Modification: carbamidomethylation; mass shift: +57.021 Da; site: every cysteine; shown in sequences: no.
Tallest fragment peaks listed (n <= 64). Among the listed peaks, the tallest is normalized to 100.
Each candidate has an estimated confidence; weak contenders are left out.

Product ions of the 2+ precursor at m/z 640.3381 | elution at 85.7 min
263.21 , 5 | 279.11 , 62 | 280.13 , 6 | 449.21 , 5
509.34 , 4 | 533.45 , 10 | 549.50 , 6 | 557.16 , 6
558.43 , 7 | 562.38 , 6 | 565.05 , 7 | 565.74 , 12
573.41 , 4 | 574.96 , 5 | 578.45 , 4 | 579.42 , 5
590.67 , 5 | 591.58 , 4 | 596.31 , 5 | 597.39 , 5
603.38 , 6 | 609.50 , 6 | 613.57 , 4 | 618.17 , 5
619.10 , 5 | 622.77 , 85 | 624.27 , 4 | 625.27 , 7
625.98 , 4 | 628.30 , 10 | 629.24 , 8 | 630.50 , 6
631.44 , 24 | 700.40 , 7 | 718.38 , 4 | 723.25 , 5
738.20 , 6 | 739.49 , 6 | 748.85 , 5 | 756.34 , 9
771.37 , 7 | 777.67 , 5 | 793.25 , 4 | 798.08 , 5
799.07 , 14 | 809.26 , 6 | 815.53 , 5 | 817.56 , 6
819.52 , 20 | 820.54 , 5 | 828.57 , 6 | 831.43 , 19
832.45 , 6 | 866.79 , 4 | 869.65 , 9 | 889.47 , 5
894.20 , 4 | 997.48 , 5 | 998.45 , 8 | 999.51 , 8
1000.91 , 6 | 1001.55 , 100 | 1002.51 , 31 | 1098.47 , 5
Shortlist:
  DFKQGAAIGIPY (near certain, 99%)
PTMs: none
Theoretical neutral mass: 1278.6608 Da
Mass error: +0.6 ppm
Backbone bonds with an ion: 6 of 11
Protein: Quinone oxidoreductase (CRYZ, Q08257)
Protein positions: 122-133
Species: Homo sapiens
Precursor neutral mass: 1278.662 Da
Residues the ladder does not order: D1-F2, Q4-A7, G9-I10
Identified fragments: b_2 (263.21), y_2 (279.11), y_4 (449.21), y_5 (562.38), parent-H2O^2 (631.44), b_7-H2O (700.40), b_7 (718.38), b_8 (831.43), b_8 13C (832.45), y_9 (889.47), y_10-H2O (999.51), b_10 (1001.55), b_10 13C (1002.51), b_11 (1098.47)

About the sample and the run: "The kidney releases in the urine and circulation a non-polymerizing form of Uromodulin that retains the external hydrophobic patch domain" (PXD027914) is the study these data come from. The biological source of the sample is Homo sapiens. Digestion: chymotrypsin. Method used for fragmentation: CID. Fragment m/z values are accurate only to about 0.5.